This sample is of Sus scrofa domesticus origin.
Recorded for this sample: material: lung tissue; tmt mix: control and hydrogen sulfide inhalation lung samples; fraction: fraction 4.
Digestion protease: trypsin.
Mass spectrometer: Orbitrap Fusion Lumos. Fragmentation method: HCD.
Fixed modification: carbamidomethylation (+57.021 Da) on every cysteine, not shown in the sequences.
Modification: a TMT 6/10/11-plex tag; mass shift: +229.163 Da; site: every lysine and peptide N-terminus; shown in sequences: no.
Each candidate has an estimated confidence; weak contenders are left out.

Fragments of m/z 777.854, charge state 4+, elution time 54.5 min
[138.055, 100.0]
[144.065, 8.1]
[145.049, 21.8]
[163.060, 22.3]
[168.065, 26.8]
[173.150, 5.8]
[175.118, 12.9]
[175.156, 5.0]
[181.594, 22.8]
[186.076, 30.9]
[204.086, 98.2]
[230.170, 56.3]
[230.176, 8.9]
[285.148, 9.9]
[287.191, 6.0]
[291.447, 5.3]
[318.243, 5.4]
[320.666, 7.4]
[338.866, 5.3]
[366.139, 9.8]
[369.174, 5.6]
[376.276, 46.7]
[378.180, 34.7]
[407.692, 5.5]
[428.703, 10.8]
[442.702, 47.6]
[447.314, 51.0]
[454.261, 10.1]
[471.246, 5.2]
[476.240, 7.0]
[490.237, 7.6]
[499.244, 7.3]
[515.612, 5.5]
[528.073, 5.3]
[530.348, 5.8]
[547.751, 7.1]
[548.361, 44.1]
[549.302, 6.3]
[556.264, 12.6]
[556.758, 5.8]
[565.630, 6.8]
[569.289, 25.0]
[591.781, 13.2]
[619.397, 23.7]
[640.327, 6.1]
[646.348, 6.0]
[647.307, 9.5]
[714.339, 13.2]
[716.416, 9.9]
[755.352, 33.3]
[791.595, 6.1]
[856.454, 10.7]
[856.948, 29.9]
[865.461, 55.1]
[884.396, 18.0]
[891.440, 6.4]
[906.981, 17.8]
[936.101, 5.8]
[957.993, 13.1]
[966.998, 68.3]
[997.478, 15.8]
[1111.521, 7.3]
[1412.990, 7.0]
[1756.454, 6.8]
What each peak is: 138.055 = HexNAc fragment oxonium | 144.065 = HexNAc fragment oxonium | 168.065 = HexNAc-2H2O oxonium | 186.076 = HexNAc-H2O oxonium | 204.086 = HexNAc oxonium | 230.170 = cleaved tag | 285.148 = b(3)++ | 320.666 = b(4)++ | 366.139 = HexHexNAc oxonium | 369.174 = b(5)-H2O++ | 376.276 = y(1) | 378.180 = b(5)++ | 442.702 = b(6)++ | 447.314 = y(2) | 454.261 = b(2) | 490.237 = b(7)-H2O++ | 499.244 = b(7)++ | 530.348 = y(3)-H2O | 547.751 = b(8)-NH3++ | 548.361 = y(3) | 556.264 = b(8)++ | 569.289 = b(3) | 591.781 = b(9)++ | 619.397 = y(4) | 640.327 = b(4) | 716.416 = y(5)-NH3 | 755.352 = b(5) | 865.461 = Y0++ | 884.396 = b(6) | 966.998 = Y1++ | 997.478 = b(7) | 1111.521 = b(8)
Putative IDs:
1) SHDADELN[Glycan:HexNAc2Hex6]ATAK, 90%
Modifications: an N-glycan of composition HexNAc2Hex6 on N8; Elemental formula: C119[13C]8H208N20[15N]2O66; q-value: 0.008; Observed mass: 3107.387 Da